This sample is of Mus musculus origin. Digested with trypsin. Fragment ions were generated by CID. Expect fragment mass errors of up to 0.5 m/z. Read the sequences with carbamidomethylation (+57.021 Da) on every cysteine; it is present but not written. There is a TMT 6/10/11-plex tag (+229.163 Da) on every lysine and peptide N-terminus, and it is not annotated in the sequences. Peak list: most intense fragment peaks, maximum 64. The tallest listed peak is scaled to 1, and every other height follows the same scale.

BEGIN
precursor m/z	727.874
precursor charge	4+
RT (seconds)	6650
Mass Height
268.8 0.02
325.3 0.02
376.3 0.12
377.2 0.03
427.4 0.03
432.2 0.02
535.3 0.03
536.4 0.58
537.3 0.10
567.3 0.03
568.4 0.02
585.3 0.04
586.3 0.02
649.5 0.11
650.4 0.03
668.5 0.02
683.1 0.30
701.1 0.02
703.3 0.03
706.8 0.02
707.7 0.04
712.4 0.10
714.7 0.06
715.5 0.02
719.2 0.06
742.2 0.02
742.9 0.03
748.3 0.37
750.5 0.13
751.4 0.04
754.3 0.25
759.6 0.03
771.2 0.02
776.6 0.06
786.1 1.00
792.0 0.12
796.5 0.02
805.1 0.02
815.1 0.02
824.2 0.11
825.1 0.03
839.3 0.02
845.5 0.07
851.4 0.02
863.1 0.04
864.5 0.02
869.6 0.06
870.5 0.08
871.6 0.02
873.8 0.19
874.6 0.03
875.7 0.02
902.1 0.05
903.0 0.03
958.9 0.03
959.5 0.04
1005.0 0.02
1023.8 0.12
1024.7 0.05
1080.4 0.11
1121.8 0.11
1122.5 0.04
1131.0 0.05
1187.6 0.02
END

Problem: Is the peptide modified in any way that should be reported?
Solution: Yes. To be listed: oxidation on M7.

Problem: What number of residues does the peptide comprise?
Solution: The peptide is 20 residues long.

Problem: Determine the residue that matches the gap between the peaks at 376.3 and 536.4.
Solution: Spacing 160.1 -> cysteine (C) with carbamidomethylation, residue mass 160.0.

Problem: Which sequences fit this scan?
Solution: AYWQVHM(+15.99)DQLEVGNELTLCK (prob. 95%)

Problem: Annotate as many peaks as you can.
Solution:
m/z 376.3: y1
m/z 377.2: y1+i
m/z 536.4: y2
m/z 537.3: y2+i
m/z 649.5: y3
m/z 750.5: y4
m/z 751.4: y4+i
m/z 759.6: b10(2+)
m/z 824.2: b11(2+)
m/z 870.5: y19(3+)
m/z 873.8: b12(2+)
m/z 902.1: b13(2+)
m/z 1023.8: b15(2+)
m/z 1080.4: b16(2+)
m/z 1121.8: b17-H2O(2+) or y17-NH3(2+)

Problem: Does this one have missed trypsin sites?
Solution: Missed sites: 0.

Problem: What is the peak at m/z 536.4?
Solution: At m/z 536.4: y2, corresponding to the last 2 residues (CK), charge 1+.

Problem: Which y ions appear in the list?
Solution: y1, y2, y3, y4 and y19.